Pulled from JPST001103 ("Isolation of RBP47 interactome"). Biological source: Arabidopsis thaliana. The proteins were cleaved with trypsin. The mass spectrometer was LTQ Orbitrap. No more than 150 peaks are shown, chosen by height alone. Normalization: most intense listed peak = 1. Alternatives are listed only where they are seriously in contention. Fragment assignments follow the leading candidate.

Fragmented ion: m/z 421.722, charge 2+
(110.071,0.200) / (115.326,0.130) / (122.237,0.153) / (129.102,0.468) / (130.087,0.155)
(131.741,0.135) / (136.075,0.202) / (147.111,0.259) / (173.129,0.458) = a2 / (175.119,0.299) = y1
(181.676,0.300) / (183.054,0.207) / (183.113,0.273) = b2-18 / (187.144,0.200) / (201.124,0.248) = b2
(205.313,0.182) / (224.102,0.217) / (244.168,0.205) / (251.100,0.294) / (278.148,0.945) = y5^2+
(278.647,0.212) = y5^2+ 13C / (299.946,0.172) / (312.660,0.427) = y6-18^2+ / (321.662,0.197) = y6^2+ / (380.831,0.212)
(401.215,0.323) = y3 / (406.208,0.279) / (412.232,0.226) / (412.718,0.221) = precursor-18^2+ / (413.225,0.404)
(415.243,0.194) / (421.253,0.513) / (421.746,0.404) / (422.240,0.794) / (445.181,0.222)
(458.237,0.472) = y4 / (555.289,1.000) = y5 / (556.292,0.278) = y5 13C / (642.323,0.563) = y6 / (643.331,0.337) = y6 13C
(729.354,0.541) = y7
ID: LSSPGPER (99%)
Calculated monoisotopic mass: 841.4294 Da
Explained intensity: 50%
Bonds covered: 6 of 7
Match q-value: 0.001
Measured neutral mass: 841.429 Da